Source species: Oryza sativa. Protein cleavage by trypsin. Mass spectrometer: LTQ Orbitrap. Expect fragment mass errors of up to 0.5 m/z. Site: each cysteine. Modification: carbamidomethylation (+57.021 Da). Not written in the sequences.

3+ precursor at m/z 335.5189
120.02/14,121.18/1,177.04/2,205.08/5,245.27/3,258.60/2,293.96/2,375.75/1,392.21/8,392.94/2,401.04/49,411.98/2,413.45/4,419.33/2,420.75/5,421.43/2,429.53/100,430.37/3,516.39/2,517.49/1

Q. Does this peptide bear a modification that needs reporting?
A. No reportable modification.

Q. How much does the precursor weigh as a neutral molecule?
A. 1003.535 Da, calculated as (m/z − 1.00728) × 3.

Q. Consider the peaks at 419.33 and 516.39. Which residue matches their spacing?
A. The spacing comes out at 97.06. That corresponds to proline (P), residue mass 97.05.

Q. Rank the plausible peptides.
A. FGQRPPFR
Estimated confidence: near certain
Competing matches: n/a

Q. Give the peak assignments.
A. 120.02 (imm. F); 205.08 (b2); 245.27 (b4^2); 401.04 (y6^2); 419.33 (y3); 429.53 (y7^2); 516.39 (y4)

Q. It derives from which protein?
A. Os12g0508266 protein (Os12g0508266, C7J9U1), residues 161 to 168.

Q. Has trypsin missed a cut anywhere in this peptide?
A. No.

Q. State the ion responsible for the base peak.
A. mz=429.53; ion=y7^2; description=the last 7 residues (GQRPPFR), charge 2+

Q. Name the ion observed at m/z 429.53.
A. The ion observed at m/z 429.53 is y7^2. It represents the last 7 residues (GQRPPFR), charge 2+.